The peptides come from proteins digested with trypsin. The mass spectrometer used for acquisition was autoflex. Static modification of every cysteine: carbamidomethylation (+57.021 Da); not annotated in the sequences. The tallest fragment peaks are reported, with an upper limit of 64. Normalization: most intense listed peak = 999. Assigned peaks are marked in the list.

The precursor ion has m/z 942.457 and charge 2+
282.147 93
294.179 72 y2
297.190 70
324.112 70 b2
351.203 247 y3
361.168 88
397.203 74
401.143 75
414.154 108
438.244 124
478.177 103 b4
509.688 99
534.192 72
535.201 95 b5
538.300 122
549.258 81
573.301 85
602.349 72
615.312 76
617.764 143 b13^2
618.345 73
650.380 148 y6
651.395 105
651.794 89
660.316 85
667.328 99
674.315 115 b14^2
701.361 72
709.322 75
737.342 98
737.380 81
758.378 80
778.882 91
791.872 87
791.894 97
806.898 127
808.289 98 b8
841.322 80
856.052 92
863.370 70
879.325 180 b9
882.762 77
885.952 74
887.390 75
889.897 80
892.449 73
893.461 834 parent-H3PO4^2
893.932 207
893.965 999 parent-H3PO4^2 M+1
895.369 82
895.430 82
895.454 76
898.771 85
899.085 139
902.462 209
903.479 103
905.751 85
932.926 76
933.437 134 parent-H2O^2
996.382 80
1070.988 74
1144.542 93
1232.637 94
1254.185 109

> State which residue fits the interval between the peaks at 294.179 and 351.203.
gap=57.024; residue=glycine (G); residue mass=57.021

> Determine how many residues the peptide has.
19 residues in total.

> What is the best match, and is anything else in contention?
RS(+79.97)PGGGSEANGLALVSGFK (95%)

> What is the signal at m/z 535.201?
The identity of the m/z 535.201 peak is b5: the first 5 residues (RSPGG), charge 1+.